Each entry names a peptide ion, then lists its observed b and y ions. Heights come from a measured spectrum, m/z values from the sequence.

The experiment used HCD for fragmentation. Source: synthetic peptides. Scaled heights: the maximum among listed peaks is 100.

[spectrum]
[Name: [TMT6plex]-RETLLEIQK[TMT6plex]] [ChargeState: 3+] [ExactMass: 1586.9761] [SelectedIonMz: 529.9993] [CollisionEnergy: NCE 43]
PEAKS
193.639 (8) [b1++] 252.671 (2) [y2++] 258.161 (11) [b2++] 308.684 (35) [b3++] 365.226 (32) [b4++]
373.734 (1) [y4++] 376.276 (97) [y1] 386.271 (10) [b1] 421.768 (40) [b5++] 486.290 (86) [b6++]
504.334 (100) [y2] 515.314 (7) [b2] 542.832 (9) [b7++] 606.861 (4) [b8++] 616.362 (10) [b3]
617.418 (35) [y3] 729.446 (22) [b4] 746.461 (20) [y4] 842.530 (11) [b5] 859.545 (5) [y5]
971.572 (27) [b6] 1084.656 (2) [b7] 1212.715 (2) [b8]

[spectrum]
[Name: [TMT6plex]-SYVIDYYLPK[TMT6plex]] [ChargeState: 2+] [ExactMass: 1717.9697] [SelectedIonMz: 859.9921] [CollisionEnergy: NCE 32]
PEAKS
317.202 (13) [b1] 376.276 (9) [y1] 473.328 (100) [y2] 480.266 (21) [b2] 579.334 (30) [b3]
586.413 (15) [y3] 692.418 (15) [b4] 749.476 (9) [y4] 807.445 (47) [b5] 912.539 (19) [y5]
970.508 (21) [b6] 1027.566 (11) [y6] 1133.572 (25) [b7] 1140.650 (8) [y7] 1239.719 (3) [y8]
1246.656 (21) [b8] 1402.782 (2) [y9]

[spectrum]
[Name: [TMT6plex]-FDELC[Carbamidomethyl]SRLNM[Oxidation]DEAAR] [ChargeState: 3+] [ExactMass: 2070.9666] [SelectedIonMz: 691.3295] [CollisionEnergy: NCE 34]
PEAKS
175.119 (70) [y1] 246.156 (4) [y2] 317.193 (38) [y3] 377.239 (12) [b1] 411.674 (2) [y7++]
446.236 (100) [y4] 492.266 (51) [b2] 546.267 (3) [y9++] 561.263 (15) [y5] 569.282 (25) [b7++]
589.783 (2) [y10++] 621.308 (53) [b3] 625.824 (5) [b8++] 682.845 (15) [b9++] 708.298 (3) [y6]
726.340 (12) [y12++] 734.392 (40) [b4] 756.363 (2) [b10++] 790.861 (18) [y13++] 813.876 (39) [b11++]
822.341 (6) [y7] 878.398 (20) [b12++] 894.423 (13) [b5] 913.916 (14) [b13++] 935.425 (9) [y8]
949.435 (11) [b14++] 981.455 (3) [b6]

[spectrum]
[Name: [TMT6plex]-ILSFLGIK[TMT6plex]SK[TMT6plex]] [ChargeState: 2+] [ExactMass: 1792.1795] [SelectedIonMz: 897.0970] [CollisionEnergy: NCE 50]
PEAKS
343.254 (100) [b1] 376.276 (20) [y1] 456.338 (54) [b2] 463.308 (17) [y2] 543.370 (58) [b3]
690.439 (21) [b4] 803.523 (14) [b5] 820.566 (6) [y3] 860.544 (14) [b6] 990.671 (6) [y5]

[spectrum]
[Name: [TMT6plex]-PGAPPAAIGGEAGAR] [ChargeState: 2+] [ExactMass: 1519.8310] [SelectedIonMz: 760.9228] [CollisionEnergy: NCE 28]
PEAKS
175.119 (9) [y1] 303.178 (1) [y3] 374.215 (18) [y4] 384.244 (13) [b2] 455.282 (100) [b3]
485.259 (1) [y11++] 533.786 (17) [y12++] 552.334 (4) [b4] 560.279 (1) [y6] 617.300 (4) [y7]
720.424 (3) [b6] 730.384 (3) [y8] 791.461 (6) [b7] 801.421 (3) [y9] 904.545 (5) [b8]
961.567 (2) [b9] 969.511 (6) [y11] 1066.564 (51) [y12] 1137.601 (3) [y13] 1147.631 (4) [b11]
1194.623 (2) [y14] 1218.668 (1) [b12] 1346.727 (2) [b14]